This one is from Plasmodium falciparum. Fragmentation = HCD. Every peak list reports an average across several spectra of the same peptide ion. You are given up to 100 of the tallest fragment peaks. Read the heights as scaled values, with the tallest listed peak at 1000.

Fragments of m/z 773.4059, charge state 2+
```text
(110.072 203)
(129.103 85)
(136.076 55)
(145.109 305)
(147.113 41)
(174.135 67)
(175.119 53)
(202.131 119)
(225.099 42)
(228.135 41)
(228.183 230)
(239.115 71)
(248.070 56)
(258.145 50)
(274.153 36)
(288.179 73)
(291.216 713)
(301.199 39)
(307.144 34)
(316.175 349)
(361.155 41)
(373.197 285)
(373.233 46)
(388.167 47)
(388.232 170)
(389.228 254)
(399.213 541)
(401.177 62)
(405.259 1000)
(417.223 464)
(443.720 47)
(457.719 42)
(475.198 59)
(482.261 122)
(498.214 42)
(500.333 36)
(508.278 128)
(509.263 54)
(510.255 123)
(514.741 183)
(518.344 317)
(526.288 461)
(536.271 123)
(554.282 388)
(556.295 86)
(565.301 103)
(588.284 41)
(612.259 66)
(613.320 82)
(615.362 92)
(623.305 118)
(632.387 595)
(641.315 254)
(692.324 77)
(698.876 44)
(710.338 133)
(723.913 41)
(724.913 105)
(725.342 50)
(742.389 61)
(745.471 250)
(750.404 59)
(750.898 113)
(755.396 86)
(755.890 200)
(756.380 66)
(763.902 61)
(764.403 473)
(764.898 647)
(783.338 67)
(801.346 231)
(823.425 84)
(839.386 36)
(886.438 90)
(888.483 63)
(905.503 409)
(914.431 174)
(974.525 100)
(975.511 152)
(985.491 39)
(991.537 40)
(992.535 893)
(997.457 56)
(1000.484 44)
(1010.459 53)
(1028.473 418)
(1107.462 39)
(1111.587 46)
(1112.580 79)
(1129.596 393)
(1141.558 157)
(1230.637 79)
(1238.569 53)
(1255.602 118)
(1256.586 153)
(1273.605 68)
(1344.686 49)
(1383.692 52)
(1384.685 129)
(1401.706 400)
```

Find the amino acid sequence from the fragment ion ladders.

With a charge of 2+, the precursor at m/z 773.4059 amounts to 1544.797 Da as a neutral molecule.

Take water plus a proton (19.018) as the start and read the y series from the C-terminus:
y1 291.216: +272.198 = K(+144.10)
y2 405.259: +114.043 = N
y3 518.344: +113.085 = L/I
y4 632.387: +114.043 = N
y5 745.471: +113.084 = L/I
y? 905.503: +160.032 = possibly C + G
y? 992.535: +87.032 = S
y? 1129.596: +137.061 = H
y? 1230.637: +101.041 = T
y? 1344.686: +114.049 = N
From the final y ion to the full peptide (MH+): 201.12 = G with the terminal +144.10

b-ion series, N-terminus onward, starting at 1.007 (a proton):
b1 202.131: +201.124 = G with the terminal +144.10
b2 316.175: +114.044 = N
b3 417.223: +101.048 = T
b4 554.282: +137.059 = H
b5 641.315: +87.033 = S
b? 801.346: +160.031 = possibly C + G
b? 914.431: +113.085 = L/I
b? 1028.473: +114.042 = N
b? 1141.558: +113.085 = L/I
b? 1255.602: +114.044 = N
(MH+ - H2O) less the final b ion: 272.19 = K(+144.10)

Reading, N- to C-terminus: (itraq4)-GNTHS<gap 160.031>LNLNK(itraq4) (unresolved stretches are given as masses). Leu and Ile weigh the same, so both are written L.

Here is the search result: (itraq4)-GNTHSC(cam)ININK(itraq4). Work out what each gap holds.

- C(cam): calculated 160.031, observed 160.031
Total: 1544.797 Da calculated, 1544.797 Da from the precursor.

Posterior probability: 0.99
Annotated peaks: {"110.072": "imm(H)", "145.109": "cleaved tag", "174.135": "a1", "202.131": "b1", "225.099": "int(HS)", "228.135": "int(IN)", "239.115": "int(TH)", "248.070": "int(SC(cam))", "288.179": "a2", "291.216": "y1", "316.175": "b2", "361.155": "int(SC(cam)I)", "388.167": "int(C(cam)IN)", "388.232": "y2-NH3", "389.228": "a3", "399.213": "b3-H2O", "401.177": "b6++", "405.259": "y2", "417.223": "b3", "457.719": "b7++", "475.198": "int(SC(cam)IN)", "498.214": "int(HSC(cam)I)", "500.333": "y3-H2O", "514.741": "b8++", "518.344": "y3", "526.288": "a4", "536.271": "b4-H2O", "554.282": "b4", "556.295": "y8-H2O++", "565.301": "y8++", "613.320": "a5", "615.362": "y4-NH3", "623.305": "b5-H2O", "632.387": "y4", "641.315": "b5", "745.471": "y5", "764.403": "parent-H2O++", "764.898": "parent-NH3++", "783.338": "b6-H2O", "801.346": "b6", "886.438": "a7", "888.483": "y6-NH3", "905.503": "y6", "914.431": "b7", "974.525": "y7-H2O", "975.511": "y7-NH3", "992.535": "y7", "1000.484": "a8", "1010.459": "b8-H2O", "1028.473": "b8", "1111.587": "y8-H2O", "1129.596": "y8", "1141.558": "b9", "1230.637": "y9", "1238.569": "b10-NH3", "1255.602": "b10", "1256.586": "b10 isotope", "1344.686": "y10"}